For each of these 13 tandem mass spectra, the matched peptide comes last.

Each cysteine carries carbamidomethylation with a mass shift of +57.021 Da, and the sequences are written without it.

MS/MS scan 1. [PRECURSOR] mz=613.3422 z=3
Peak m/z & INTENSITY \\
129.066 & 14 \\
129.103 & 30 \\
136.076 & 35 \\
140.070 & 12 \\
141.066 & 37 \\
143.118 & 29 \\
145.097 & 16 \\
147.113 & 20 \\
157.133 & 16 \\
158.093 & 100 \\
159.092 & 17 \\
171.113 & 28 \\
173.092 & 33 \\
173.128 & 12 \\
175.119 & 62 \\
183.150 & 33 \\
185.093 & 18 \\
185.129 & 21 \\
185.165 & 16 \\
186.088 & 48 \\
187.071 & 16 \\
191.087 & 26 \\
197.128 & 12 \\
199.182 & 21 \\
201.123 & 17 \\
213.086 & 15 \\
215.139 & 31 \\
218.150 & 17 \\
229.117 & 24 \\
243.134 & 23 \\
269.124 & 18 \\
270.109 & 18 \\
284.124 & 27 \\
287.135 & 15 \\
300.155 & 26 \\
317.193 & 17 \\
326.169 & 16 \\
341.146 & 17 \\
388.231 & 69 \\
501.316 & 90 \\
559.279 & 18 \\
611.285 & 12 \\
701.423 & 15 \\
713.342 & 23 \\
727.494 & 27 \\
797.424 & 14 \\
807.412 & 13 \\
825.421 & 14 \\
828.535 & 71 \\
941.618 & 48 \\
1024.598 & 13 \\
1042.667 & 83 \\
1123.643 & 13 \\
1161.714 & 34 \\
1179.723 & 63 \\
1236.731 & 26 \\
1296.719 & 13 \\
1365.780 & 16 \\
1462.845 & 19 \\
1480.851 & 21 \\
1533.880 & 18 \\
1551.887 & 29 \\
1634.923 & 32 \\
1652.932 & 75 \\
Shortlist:
  NATATAEHTLTLLLAAAR (confidence 0.99)
Modifications: none | Calculated monoisotopic mass: 1837.0058 Da | From protein: 2-hydroxyacid dehydrogenase YoaD (yoaD, A0ABY3YUW9) | Species: Streptomyces rimosus
Peak identities: 175.119 -> y1, 317.193 -> y3, 388.231 -> y4, 501.316 -> y5, 828.535 -> y8, 941.618 -> y9, 1042.667 -> y10, 1179.723 -> y11, 1480.851 -> y14, 1551.887 -> y15, 1652.932 -> y16, 186.088 -> b2, 287.135 -> b3, 1161.714 -> y11-H2O, 1462.845 -> y14-H2O, 1533.880 -> y15-H2O, 1634.923 -> y16-H2O, 269.124 -> b3-H2O, 270.109 -> b3-NH3, 341.146 -> b4-NH3, 158.093 -> a2, 145.097 -> internal-AT-CO, 157.133 -> internal-LA-CO, 173.092 -> internal-AT, 185.129 -> internal-LA, 197.128 -> internal-TL-H2O, 215.139 -> internal-TL

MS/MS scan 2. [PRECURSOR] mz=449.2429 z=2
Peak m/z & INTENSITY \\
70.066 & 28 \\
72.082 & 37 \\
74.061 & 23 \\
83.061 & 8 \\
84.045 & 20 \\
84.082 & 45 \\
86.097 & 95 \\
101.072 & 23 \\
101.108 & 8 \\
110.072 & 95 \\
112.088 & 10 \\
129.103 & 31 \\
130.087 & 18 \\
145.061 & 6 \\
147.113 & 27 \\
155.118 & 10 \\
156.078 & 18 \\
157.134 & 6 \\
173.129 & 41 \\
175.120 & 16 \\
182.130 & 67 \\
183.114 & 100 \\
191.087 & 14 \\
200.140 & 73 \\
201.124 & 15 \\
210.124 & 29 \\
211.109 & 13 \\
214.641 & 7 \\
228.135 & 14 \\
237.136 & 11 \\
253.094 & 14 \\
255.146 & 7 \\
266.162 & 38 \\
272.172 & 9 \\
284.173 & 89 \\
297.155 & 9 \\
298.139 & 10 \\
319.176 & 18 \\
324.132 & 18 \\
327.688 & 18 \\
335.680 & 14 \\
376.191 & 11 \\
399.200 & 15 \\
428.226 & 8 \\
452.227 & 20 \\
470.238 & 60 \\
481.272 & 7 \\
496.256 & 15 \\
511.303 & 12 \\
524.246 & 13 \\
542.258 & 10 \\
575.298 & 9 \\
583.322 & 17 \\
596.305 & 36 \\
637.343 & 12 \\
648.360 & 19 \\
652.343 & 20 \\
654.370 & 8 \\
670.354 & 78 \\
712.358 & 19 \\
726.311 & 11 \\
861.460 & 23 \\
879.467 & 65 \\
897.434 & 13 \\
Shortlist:
  QVSLADHK (confidence 0.99)
Modifications: none | Calculated monoisotopic mass: 896.4716 Da | From protein: thioredoxin-dependent peroxiredoxin (bcp2, A0ABY3Z5G8) | Species: Streptomyces rimosus
Peak identities: 147.113 -> y1, 284.173 -> y2, 399.200 -> y3, 470.238 -> y4, 583.322 -> y5, 670.354 -> y6, 335.680 -> y6²⁺, 228.135 -> b2, 376.191 -> b7²⁺, 129.103 -> y1-H2O, 130.087 -> y1-NH3, 266.162 -> y2-H2O, 452.227 -> y4-H2O, 652.343 -> y6-H2O, 210.124 -> b2-H2O, 211.109 -> b2-NH3, 297.155 -> b3-H2O, 298.139 -> b3-NH3, 596.305 -> b6-H2O, 101.072 -> a1, 200.140 -> a2, 173.129 -> internal-SL-CO, 183.114 -> internal-SL-H2O, 201.124 -> internal-SL, 253.094 -> internal-DH, 324.132 -> internal-ADH, 72.082 -> immonium V, 84.045 -> immonium Q-NH3, 84.082 -> immonium K-NH3, 86.097 -> immonium L/I, 101.108 -> immonium K, 110.072 -> immonium H

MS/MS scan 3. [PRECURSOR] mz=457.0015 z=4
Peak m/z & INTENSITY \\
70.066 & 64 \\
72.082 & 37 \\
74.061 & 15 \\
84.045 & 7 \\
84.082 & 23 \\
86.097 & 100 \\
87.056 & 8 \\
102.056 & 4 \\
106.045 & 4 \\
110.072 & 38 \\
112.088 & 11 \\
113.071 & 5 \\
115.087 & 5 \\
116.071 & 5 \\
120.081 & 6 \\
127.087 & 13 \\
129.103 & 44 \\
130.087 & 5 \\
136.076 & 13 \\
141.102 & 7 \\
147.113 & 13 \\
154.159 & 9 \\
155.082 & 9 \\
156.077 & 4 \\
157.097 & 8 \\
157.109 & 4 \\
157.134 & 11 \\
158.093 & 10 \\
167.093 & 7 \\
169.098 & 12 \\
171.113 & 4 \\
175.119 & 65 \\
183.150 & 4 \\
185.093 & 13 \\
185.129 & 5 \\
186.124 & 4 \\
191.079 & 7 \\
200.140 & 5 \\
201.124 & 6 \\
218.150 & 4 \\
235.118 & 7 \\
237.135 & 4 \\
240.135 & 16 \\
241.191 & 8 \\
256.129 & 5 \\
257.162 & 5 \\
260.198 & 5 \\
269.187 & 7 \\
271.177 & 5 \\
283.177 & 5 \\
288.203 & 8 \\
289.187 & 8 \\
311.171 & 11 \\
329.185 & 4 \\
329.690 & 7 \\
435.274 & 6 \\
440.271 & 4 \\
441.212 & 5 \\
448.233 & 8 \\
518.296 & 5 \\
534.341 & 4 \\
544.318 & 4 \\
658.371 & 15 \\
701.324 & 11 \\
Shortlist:
  [Acetyl]-AAANAPKPEILAAFEAAK (confidence 0.90)
Modifications: acetylation on the N-terminus | Calculated monoisotopic mass: 1823.9781 Da | From protein: Class I SAM-dependent methyltransferase (SRIMR7_28775, A0ABY3Z7Q5) | Species: Streptomyces rimosus
Peak identities: 147.113 -> y1, 74.061 -> y1²⁺, 218.150 -> y2, 289.187 -> y3, 185.093 -> b2, 256.129 -> b3, 441.212 -> b5, 129.103 -> y1-H2O, 130.087 -> y1-NH3, 200.140 -> y2-H2O, 201.124 -> y2-NH3, 271.177 -> y3-H2O, 157.097 -> a2, 70.066 -> immonium P, 84.045 -> immonium E-H2O, 84.082 -> immonium K-NH3, 86.097 -> immonium L/I, 87.056 -> immonium N, 102.056 -> immonium E, 120.081 -> immonium F

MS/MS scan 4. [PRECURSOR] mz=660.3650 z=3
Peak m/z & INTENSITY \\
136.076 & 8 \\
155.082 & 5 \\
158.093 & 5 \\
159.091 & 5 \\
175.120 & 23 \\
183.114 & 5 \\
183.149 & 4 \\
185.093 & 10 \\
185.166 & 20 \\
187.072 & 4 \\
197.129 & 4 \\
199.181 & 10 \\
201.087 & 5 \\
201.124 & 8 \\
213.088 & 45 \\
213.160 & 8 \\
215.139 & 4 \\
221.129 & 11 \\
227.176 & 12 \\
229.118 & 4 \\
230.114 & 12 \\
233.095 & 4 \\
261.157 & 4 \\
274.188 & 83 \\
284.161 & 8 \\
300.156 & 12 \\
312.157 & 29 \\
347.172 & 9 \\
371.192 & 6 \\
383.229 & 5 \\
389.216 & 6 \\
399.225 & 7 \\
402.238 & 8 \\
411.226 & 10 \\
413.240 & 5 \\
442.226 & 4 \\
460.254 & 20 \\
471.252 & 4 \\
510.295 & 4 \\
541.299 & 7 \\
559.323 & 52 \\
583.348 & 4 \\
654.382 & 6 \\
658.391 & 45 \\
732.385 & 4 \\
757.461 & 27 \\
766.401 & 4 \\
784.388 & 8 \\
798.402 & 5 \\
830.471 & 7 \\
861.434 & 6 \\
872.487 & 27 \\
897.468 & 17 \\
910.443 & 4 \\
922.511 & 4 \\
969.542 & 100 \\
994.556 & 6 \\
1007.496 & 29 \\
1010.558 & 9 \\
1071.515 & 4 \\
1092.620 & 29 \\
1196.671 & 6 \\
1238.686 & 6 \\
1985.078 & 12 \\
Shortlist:
  VIGELAAEGGLPDVVVADVR (confidence 0.99)
Modifications: none | Calculated monoisotopic mass: 1978.0735 Da | From protein: Transcriptional regulatory protein DegU (degU12, A0ABY3Z5P9) | Species: Streptomyces rimosus
Peak identities: 175.120 -> y1, 274.188 -> y2, 389.216 -> y3, 460.254 -> y4, 559.323 -> y5, 658.391 -> y6, 757.461 -> y7, 872.487 -> y8, 969.542 -> y9, 1196.671 -> y12, 213.160 -> b2, 399.225 -> b4, 583.348 -> b6, 654.382 -> b7, 897.468 -> b10, 1010.558 -> b11, 158.093 -> y1-NH3, 185.166 -> a2, 185.093 -> internal-PD-CO, 187.072 -> internal-GE, 201.087 -> internal-AE, 213.088 -> internal-PD, 300.156 -> internal-IGE, 312.157 -> internal-PDV, 371.192 -> internal-GELA, 411.226 -> internal-PDVV, 413.240 -> internal-IGEL, 510.295 -> internal-PDVVV

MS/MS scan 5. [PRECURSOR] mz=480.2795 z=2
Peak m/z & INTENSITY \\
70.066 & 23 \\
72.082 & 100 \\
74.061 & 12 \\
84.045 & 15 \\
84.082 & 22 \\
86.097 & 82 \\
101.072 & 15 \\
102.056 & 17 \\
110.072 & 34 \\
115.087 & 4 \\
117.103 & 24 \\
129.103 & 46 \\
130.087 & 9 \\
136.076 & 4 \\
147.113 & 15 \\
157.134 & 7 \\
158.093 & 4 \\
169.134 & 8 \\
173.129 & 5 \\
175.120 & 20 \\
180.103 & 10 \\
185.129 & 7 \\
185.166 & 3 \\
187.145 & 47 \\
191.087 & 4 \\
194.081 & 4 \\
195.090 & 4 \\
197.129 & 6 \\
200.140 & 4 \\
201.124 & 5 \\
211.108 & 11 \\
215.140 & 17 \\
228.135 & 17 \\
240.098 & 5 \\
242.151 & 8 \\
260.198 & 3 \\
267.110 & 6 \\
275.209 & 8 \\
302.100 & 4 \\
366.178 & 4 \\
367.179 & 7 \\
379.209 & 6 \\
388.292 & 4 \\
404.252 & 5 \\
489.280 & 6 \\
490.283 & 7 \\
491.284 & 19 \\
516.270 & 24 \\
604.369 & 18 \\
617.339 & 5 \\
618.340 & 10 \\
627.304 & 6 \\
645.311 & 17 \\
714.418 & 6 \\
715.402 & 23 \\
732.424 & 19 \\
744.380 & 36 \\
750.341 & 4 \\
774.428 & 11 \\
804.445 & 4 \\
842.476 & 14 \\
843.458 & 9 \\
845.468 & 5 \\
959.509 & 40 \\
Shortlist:
  VQQLSGSIK (confidence 0.99)
Modifications: none | Calculated monoisotopic mass: 958.5447 Da | From protein: CsbD-like protein (SRIMR7_42490, A0ABY3ZEV5) | Species: Streptomyces rimosus
Peak identities: 147.113 -> y1, 260.198 -> y2, 404.252 -> y4, 491.284 -> y5, 604.369 -> y6, 732.424 -> y7, 228.135 -> b2, 129.103 -> y1-H2O, 130.087 -> y1-NH3, 714.418 -> y7-H2O, 715.402 -> y7-NH3, 842.476 -> y8-H2O, 843.458 -> y8-NH3, 211.108 -> b2-NH3, 200.140 -> a2, 72.082 -> immonium V, 84.045 -> immonium Q-NH3, 84.082 -> immonium K-NH3, 86.097 -> immonium L/I, 101.072 -> immonium Q

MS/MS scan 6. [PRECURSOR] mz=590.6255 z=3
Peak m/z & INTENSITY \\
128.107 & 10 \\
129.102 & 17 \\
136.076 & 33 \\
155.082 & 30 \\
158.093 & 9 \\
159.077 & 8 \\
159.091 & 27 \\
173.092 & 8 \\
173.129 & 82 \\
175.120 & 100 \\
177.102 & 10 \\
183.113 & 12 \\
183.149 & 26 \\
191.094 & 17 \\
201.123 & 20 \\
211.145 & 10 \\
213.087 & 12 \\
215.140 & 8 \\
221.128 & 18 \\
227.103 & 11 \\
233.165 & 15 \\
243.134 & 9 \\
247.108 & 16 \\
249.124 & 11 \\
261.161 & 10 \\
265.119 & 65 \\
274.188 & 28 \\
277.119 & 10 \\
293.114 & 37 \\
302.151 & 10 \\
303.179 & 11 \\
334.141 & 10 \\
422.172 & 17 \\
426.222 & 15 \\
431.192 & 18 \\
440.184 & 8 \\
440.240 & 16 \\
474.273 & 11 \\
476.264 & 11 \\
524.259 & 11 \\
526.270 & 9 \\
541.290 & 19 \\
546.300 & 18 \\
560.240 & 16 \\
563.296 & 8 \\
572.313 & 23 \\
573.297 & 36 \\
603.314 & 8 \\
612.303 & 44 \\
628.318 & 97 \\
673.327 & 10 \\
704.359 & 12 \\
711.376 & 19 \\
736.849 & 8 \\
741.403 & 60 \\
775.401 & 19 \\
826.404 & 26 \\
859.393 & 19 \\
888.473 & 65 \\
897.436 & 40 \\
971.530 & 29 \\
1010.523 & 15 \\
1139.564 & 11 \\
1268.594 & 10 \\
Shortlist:
  SIPGFEELADVWNHR (confidence 0.99)
Modifications: none | Calculated monoisotopic mass: 1768.8533 Da | From protein: Enoyl-[acyl-carrier-protein] reductase [NADH] (inhA4, A0ABY3ZBD7) | Species: Streptomyces rimosus
Peak identities: 175.120 -> y1, 426.222 -> y3, 612.303 -> y4, 711.376 -> y5, 826.404 -> y6, 897.436 -> y7, 1010.523 -> y8, 1139.564 -> y9, 1268.594 -> y10, 736.849 -> y12²⁺, 201.123 -> b2, 158.093 -> y1-NH3, 183.113 -> b2-H2O, 173.129 -> a2, 302.151 -> internal-PGF, 334.141 -> internal-GFE, 431.192 -> internal-PGFE, 560.240 -> internal-PGFEE, 673.327 -> internal-PGFEEL, 159.091 -> immonium W

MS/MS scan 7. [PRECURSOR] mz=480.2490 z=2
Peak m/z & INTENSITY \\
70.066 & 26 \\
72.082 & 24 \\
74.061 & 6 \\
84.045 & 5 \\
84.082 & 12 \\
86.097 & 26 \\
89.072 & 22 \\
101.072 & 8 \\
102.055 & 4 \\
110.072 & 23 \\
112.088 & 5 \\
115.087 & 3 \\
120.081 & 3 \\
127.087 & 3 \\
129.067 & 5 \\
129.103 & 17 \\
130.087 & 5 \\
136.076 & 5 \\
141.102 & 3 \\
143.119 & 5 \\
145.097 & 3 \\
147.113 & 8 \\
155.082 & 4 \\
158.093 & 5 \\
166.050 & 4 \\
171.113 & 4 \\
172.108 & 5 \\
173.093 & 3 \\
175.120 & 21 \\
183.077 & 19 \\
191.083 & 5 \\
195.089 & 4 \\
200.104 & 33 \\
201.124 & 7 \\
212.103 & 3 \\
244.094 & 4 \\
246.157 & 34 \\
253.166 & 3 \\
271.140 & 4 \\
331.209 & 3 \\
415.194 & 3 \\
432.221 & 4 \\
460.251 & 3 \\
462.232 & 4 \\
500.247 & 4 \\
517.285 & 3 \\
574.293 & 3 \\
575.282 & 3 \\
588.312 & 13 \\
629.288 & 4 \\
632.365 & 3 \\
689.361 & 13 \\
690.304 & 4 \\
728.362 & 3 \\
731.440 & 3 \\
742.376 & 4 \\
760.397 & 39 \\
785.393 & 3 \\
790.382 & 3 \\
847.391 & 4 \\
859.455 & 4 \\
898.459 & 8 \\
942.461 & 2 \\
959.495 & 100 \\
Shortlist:
  LRDDEVGR (confidence 0.99)
Modifications: none | Calculated monoisotopic mass: 958.4832 Da | From protein: DUF5709 domain-containing protein (SRIMR7_36685, A0ABY3ZE97) | Species: Streptomyces rimosus
Peak identities: 175.120 -> y1, 331.209 -> y3, 460.251 -> y4, 575.282 -> y5, 690.304 -> y6, 500.247 -> b4, 629.288 -> b5, 728.362 -> b6, 785.393 -> b7, 158.093 -> y1-NH3, 415.194 -> y7-NH3²⁺, 253.166 -> b2-NH3, 959.495 -> precursor, 72.082 -> immonium V, 84.045 -> immonium E-H2O, 86.097 -> immonium L/I, 102.055 -> immonium E, 112.088 -> immonium R-NH3

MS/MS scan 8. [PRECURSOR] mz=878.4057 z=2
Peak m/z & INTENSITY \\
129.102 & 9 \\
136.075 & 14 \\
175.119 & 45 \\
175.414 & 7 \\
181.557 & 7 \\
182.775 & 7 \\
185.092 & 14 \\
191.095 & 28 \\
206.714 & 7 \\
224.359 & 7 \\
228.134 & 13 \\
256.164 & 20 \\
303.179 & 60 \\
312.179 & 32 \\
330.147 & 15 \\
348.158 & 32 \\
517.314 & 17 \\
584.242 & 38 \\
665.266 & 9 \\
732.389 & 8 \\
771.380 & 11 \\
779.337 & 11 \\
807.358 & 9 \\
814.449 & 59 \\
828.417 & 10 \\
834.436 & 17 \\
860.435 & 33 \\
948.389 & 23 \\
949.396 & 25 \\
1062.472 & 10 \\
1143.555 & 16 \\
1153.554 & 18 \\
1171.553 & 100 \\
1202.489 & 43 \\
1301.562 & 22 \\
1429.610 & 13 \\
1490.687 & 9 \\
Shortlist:
  IAAAGAVGCNIEDSDHR (confidence 0.90)
Modifications: only the fixed ones | Calculated monoisotopic mass: 1754.8006 Da | From protein: Carboxyvinyl-carboxyphosphonate phosphorylmutase (bcpA2, A0ABY3Z1U3) | Species: Streptomyces rimosus
Peak identities: 175.119 -> y1, 312.179 -> y2, 1202.489 -> y10, 1301.562 -> y11, 1429.610 -> y13, 256.164 -> b3, 771.380 -> b9, 228.134 -> internal-GAV

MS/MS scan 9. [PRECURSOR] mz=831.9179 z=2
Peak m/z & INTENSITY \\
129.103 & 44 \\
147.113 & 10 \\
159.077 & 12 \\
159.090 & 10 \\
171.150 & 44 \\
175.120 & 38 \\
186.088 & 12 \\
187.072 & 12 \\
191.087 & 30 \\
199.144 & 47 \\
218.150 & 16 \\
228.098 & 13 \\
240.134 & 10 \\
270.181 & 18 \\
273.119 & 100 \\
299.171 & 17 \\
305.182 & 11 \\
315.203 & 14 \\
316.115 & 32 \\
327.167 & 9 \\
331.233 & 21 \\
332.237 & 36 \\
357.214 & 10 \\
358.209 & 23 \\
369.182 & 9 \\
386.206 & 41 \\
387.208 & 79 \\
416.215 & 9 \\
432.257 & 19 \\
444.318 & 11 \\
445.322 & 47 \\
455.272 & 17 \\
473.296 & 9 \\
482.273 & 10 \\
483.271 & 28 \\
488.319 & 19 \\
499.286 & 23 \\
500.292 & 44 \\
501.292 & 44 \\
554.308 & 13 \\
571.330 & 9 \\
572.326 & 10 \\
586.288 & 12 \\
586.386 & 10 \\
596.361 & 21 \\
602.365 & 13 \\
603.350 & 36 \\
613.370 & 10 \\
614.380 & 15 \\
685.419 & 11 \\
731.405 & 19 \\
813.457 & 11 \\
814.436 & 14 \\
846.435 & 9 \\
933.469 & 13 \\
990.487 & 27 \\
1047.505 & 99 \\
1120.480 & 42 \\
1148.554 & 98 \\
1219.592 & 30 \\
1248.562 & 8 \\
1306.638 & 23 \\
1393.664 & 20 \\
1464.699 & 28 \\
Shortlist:
  VVASSATGGSDEAVSVAR (confidence 0.90)
Modifications: none | Calculated monoisotopic mass: 1661.8220 Da
Peak identities: 175.120 -> y1, 432.257 -> y4, 602.365 -> y6, 731.405 -> y7, 846.435 -> y8, 933.469 -> y9, 990.487 -> y10, 1047.505 -> y11, 1148.554 -> y12, 1219.592 -> y13, 1306.638 -> y14, 1393.664 -> y15, 1464.699 -> y16, 199.144 -> b2, 270.181 -> b3, 357.214 -> b4, 171.150 -> a2, 316.115 -> internal-DEA

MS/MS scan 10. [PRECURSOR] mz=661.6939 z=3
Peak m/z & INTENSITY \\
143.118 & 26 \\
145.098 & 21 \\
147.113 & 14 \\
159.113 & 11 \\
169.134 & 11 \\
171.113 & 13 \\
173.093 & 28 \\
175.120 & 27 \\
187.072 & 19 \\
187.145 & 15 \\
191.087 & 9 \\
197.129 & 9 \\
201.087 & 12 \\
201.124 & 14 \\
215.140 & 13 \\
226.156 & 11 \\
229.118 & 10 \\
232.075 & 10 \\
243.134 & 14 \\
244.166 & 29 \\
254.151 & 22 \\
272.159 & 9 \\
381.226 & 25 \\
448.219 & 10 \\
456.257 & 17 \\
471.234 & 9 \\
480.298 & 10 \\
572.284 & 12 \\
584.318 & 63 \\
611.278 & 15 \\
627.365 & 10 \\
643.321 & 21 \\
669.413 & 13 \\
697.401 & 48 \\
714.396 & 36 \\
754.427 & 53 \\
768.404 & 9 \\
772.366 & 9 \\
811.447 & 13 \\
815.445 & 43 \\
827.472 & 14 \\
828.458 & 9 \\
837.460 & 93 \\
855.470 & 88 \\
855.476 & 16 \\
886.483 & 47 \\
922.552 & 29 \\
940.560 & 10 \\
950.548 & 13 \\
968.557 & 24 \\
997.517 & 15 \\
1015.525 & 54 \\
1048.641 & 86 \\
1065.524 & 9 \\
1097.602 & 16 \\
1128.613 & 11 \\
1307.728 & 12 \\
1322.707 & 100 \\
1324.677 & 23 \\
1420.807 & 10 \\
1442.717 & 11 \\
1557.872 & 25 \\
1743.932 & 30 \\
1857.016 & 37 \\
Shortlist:
  RLADAGLGTIEATSFVHPK (confidence 0.99)
Modifications: none | Calculated monoisotopic mass: 1982.0585 Da | From protein: Hydroxymethylglutaryl-CoA lyase YngG (yngG, A0ABY3Z5Q5) | Species: Streptomyces rimosus
Peak identities: 147.113 -> y1, 244.166 -> y2, 381.226 -> y3, 480.298 -> y4, 627.365 -> y5, 714.396 -> y6, 815.445 -> y7, 886.483 -> y8, 1015.525 -> y9, 1128.613 -> y10, 456.257 -> b4, 584.318 -> b6, 697.401 -> b7, 754.427 -> b8, 855.470 -> b9, 968.557 -> b10, 1097.602 -> b11, 226.156 -> y2-H2O, 997.517 -> y9-H2O, 837.460 -> b9-H2O, 950.548 -> b10-H2O, 827.472 -> a9, 940.560 -> a10, 143.118 -> internal-GL-CO, 145.098 -> internal-AT-CO, 171.113 -> internal-GL, 173.093 -> internal-AT, 187.072 -> internal-AD, 187.145 -> internal-TI-CO, 197.129 -> internal-TI-H2O, 201.087 -> internal-EA, 215.140 -> internal-TI, 243.134 -> internal-IE, 254.151 -> internal-LGT-H2O, 272.159 -> internal-LGT, 471.234 -> internal-SFVH

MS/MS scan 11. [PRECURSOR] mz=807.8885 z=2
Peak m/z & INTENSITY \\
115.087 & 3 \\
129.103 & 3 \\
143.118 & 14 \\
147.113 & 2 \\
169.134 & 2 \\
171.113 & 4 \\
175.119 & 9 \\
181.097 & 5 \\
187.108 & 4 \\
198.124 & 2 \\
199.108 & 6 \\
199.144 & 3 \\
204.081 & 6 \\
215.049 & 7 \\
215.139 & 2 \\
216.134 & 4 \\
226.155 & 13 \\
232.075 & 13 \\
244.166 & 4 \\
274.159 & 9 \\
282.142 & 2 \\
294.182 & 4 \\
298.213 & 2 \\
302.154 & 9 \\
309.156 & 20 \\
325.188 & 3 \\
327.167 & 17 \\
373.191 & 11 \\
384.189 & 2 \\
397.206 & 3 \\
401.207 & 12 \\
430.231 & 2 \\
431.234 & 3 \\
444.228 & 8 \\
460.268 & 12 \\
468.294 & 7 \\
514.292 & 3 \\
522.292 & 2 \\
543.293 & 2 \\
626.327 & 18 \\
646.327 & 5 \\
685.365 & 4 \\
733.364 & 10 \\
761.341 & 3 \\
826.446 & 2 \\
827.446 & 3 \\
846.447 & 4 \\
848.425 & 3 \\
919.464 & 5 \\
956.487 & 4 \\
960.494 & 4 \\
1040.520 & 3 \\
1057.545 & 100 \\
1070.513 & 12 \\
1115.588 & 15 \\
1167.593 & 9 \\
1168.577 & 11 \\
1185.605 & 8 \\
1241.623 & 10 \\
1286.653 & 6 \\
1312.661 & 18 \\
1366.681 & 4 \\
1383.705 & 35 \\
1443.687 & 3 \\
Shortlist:
  ACPTQPNLSADWVR (confidence 0.99)
Modifications: only the fixed ones | Calculated monoisotopic mass: 1613.7620 Da | From protein: Rv2525c-like glycoside hydrolase-like domain-containing protein (SRIMR7_18870, A0ABY3Z380) | Species: Streptomyces rimosus
Peak identities: 175.119 -> y1, 460.268 -> y3, 646.327 -> y5, 733.364 -> y6, 846.447 -> y7, 960.494 -> y8, 1057.545 -> y9, 1185.605 -> y10, 1286.653 -> y11, 1383.705 -> y12, 232.075 -> b2, 1040.520 -> y9-NH3, 1167.593 -> y10-H2O, 1168.577 -> y10-NH3, 1366.681 -> y12-NH3, 204.081 -> a2, 171.113 -> internal-PT-CO, 181.097 -> internal-PT-H2O, 199.108 -> internal-PT, 309.156 -> internal-PTQ-H2O, 325.188 -> internal-PNL, 327.167 -> internal-PTQ

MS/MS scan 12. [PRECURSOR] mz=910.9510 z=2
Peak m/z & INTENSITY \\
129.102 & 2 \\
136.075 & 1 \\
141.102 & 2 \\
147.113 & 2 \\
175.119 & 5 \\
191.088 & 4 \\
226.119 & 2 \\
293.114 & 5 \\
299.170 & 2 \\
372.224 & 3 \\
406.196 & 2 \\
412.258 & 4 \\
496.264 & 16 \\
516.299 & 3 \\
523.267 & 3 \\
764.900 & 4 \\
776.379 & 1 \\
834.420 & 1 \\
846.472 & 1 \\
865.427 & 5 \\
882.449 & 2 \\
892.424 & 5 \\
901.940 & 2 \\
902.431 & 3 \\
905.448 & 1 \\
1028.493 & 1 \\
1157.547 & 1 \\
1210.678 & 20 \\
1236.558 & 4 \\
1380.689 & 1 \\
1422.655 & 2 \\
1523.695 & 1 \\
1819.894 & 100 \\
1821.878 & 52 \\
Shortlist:
  YEIIQEYPGPDANRR (confidence 0.90)
Modifications: none | Calculated monoisotopic mass: 1819.8853 Da | From protein: Aminodeoxyfutalosine synthase (mqnE1, A0ABY3Z389) | Species: Streptomyces rimosus
Peak identities: 175.119 -> y1, 516.299 -> y4, 882.449 -> y8, 523.267 -> y9²⁺, 764.900 -> y13²⁺, 293.114 -> b2, 406.196 -> b3, 776.379 -> b6, 865.427 -> y8-NH3, 1028.493 -> y9-NH3, 1157.547 -> y10-NH3, 901.940 -> precursor-H2O²⁺, 902.431 -> precursor-NH3²⁺, 136.075 -> immonium Y

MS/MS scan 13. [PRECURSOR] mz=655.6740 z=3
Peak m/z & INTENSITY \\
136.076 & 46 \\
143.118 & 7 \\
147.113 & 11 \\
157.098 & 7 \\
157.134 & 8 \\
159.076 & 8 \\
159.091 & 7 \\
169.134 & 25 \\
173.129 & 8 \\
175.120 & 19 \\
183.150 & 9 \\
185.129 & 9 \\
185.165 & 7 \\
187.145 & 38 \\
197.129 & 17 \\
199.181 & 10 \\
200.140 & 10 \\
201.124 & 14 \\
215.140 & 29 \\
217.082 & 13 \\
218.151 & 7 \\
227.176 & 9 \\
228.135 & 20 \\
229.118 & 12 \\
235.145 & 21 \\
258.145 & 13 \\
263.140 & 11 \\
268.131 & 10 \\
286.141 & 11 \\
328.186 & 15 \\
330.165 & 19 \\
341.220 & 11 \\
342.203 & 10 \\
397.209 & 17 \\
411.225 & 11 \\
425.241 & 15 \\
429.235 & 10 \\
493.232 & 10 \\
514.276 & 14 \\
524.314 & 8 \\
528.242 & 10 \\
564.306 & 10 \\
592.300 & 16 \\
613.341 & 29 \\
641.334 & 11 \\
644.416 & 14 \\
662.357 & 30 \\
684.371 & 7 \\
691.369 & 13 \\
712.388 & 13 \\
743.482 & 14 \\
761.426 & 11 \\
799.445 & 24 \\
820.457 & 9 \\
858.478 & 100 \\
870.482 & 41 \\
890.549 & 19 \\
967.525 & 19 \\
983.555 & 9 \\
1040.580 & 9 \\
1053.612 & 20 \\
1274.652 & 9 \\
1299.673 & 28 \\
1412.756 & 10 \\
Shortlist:
  VYSEIVPSTMPVAEMLAK (confidence 0.90)
Modifications: none | Calculated monoisotopic mass: 1963.9999 Da | From protein: GMP synthase [glutamine-hydrolyzing] (guaA, A0ABY3Z181) | Species: Streptomyces rimosus
Peak identities: 147.113 -> y1, 218.151 -> y2, 662.357 -> y6, 761.426 -> y7, 858.478 -> y8, 1274.652 -> y12, 263.140 -> b2, 592.300 -> b5, 691.369 -> b6, 200.140 -> y2-H2O, 201.124 -> y2-NH3, 235.145 -> a2, 564.306 -> a5, 268.131 -> internal-PST-H2O, 286.141 -> internal-PST, 330.165 -> internal-SEI, 342.203 -> internal-EIV, 397.209 -> internal-PVAE, 429.235 -> internal-SEIV, 493.232 -> internal-YSEI, 641.334 -> internal-PVAEML, 136.076 -> immonium Y

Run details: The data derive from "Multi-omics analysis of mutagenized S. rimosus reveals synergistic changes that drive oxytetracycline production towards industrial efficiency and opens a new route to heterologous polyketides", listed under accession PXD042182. Sample origin: Streptomyces rimosus subsp. rimosus. Multi-omics comparison of wild-type Streptomyces rimosus with a classical-mutagenesis oxytetracycline hyperproducer, and a derivative in which the oxytetracycline cluster was deleted, grown in mannitol minimal medium. Label-free proteomes were taken during the oxytetracycline production phase (24 h) in biological triplicates. The runs here are MaxQuant peak-list partitions that each contain spectra from all samples. Cleaved with trypsin. MS/MS acquired on Q Exactive HF. Fragment m/z values are singly charged equivalents where a charge could be assigned, and as recorded otherwise.